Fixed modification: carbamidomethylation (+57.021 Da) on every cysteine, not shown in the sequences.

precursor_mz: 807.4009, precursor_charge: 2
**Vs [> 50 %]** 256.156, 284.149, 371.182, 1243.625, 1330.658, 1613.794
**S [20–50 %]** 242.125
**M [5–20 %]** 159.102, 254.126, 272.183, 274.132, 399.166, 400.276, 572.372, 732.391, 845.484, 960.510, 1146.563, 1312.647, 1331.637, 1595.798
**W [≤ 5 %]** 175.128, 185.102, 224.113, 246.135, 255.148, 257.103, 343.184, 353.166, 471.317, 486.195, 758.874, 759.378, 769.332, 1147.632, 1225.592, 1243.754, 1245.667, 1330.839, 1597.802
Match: PWSPGEDICTAKPR
Confidence in the match: very high
Modifications: only the fixed ones; Explained intensity: 87%; Bonds covered: 12 of 13; Order not fixed by the main ion series: G5-E6
Labelled peaks: 175.128: y1, 246.135: internal IC-CO, 255.148: y2-NH3, 256.156: a2, 272.183: y2, 274.132: internal IC, 284.149: b2, 343.184: a3, 353.166: b3-H2O, 371.182: b3, 399.166: internal PGED, 400.276: y3, 471.317: y4, 572.372: y5, 732.391: y6, 758.874: y13++, 759.378: y13++ isotope, 769.332: b7, 845.484: y7, 960.510: y8, 1146.563: y10, 1225.592: y11-H2O, 1243.625: y11, 1312.647: y12-H2O, 1330.658: y12, 1613.794: precursor

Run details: Organism of origin: Canis lupus familiaris. Label-free plasma proteomics examined how diabetes mellitus alters the canine plasma proteome and whether 90 days of daily oral astaxanthin supplementation, given alongside standard treatment, shifts it. Diabetic dogs were sampled before (day 0) and after (day 90) supplementation, and clinically healthy dogs were sampled once as controls. Plasma samples were pooled within each group before analysis. Sample details: material: blood plasma (pooled within group); health: diabetes mellitus; time: day 0; method: nano-LC C18, positive mode, Q-TOF compact, label-free. Proteolytic enzyme: trypsin.